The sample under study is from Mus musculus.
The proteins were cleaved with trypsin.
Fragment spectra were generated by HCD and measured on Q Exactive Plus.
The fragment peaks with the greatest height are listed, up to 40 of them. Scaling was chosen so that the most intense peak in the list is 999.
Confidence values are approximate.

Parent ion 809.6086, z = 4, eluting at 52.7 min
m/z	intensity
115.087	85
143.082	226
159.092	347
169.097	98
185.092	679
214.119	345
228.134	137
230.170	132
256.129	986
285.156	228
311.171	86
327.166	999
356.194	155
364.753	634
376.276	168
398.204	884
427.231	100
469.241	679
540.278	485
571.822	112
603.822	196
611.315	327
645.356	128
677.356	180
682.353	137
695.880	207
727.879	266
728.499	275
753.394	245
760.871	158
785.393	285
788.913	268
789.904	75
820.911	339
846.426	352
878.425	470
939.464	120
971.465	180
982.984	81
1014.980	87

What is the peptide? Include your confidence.
[Acetyl]-AAAAAAAAAAGDS[Phospho]DSWDADTFSM[Oxidation]EDPVRK[TMT6plex]
Reliability: 95%

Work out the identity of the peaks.
internal AA-28 = 115.087 | internal AA = 143.082 | immonium W = 159.092 | b_2 = 185.092 | internal AAA = 214.119 | a_3 = 228.134 | intact tag = 230.170 | b_3 = 256.129 | internal AAAA = 285.156 | b_4 = 327.166 | y_4^2+ = 364.753 | y_1 = 376.276 | b_5 = 398.204 | b_6 = 469.241 | b_7 = 540.278 | y_8-64^2+ = 571.822 | y_8^2+ = 603.822 | b_8 = 611.315 | y_9-64^2+ = 645.356 | y_9^2+ = 677.356 | b_9 = 682.353 | y_10-64^2+ = 695.880 | y_10^2+ = 727.879 | y_4 = 728.499 | b_10 = 753.394 | y_11^2+ = 785.393 | y_12-64^2+ = 788.913 | y_12^2+ = 820.911 | y_13-64^2+ = 846.426 | y_13^2+ = 878.425 | y_14-64^2+ = 939.464 | y_14^2+ = 971.465 | y_15-64^2+ = 982.984 | y_15^2+ = 1014.980

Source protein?
Eukaryotic translation initiation factor 3 subunit J-A (Eif3j1, Q3UGC7), residues 2 to 30 (other genes whose proteins hold it: 1).

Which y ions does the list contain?
y1, y4, y8, y9, y10, y11, y12, y13, y14 and y15.

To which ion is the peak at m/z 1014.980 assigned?
What appears at m/z 1014.980 is y_15^2+, namely the last 15 residues (SWDADTFSMEDPVRK), charge 2+.